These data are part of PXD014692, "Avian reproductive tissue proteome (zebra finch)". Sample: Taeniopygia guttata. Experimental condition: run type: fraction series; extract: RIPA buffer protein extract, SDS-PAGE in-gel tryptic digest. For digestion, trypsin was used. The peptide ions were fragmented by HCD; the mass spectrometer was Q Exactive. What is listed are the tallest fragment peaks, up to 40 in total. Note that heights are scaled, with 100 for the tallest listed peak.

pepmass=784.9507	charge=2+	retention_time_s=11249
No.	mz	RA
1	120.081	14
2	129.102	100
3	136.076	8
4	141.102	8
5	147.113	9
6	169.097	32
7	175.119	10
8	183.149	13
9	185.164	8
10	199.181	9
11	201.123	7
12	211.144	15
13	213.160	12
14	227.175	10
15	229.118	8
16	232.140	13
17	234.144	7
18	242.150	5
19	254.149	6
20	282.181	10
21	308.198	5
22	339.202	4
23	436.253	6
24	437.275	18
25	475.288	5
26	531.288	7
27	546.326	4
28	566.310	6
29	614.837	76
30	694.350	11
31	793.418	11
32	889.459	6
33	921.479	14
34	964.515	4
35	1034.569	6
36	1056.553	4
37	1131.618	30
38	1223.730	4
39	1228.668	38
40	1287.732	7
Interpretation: PALPLITTIANVAM[Oxidation]K, tentative
Precursor neutral mass: 1567.887 Da
Interpreted peaks: 147.113 -> y1; 964.515 -> y9; 1287.732 -> y12; 169.097 -> b2; 282.181 -> b3; 129.102 -> y1-H2O; 1223.730 -> y12-CH4SO; 141.102 -> a2